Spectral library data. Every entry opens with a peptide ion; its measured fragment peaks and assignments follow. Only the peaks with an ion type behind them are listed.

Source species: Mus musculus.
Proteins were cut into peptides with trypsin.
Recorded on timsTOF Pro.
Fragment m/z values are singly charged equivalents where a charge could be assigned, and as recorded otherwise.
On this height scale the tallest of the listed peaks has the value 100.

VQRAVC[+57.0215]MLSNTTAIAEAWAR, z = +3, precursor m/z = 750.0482
> 423.217 [14] b7 2+
> 503.277 [22] y4
> 554.341 [23] b5
> 621.817 [16] b11-H2O 2+
> 630.801 [24] b11 2+
> 632.317 [59] y5
> 703.349 [89] y6
> 816.436 [100] y7
> 845.417 [11] b7
> 887.471 [67] y8
> 958.485 [26] b8
> 971.486 [14] y9-NH3
> 988.517 [47] y9
> 1027.506 [21] b9-H2O
> 1089.577 [11] y10
Conf.: confident

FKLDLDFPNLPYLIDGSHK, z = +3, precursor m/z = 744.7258
> 389.251 [4] b3
> 428.222 [8] y4
> 525.239 [6] y5-H2O
> 543.249 [18] y5
> 617.367 [5] b5
> 638.329 [5] y6-H2O
> 656.334 [28] y6
> 714.375 [4] b6-H2O
> 732.393 [16] b6
> 769.419 [26] y7
> 851.466 [5] a7
> 879.458 [38] b7
> 932.487 [24] y8
> 976.506 [6] b8
> 1011.529 [3] y9-H2O
> 1029.533 [100] y9
> 1073.523 [3] b9-NH3
> 1090.556 [28] b9
> 1142.615 [4] y10
> 1175.639 [3] a10
> 1203.642 [10] b10
> 1353.720 [4] y12
> 1500.795 [5] y13
Conf.: confident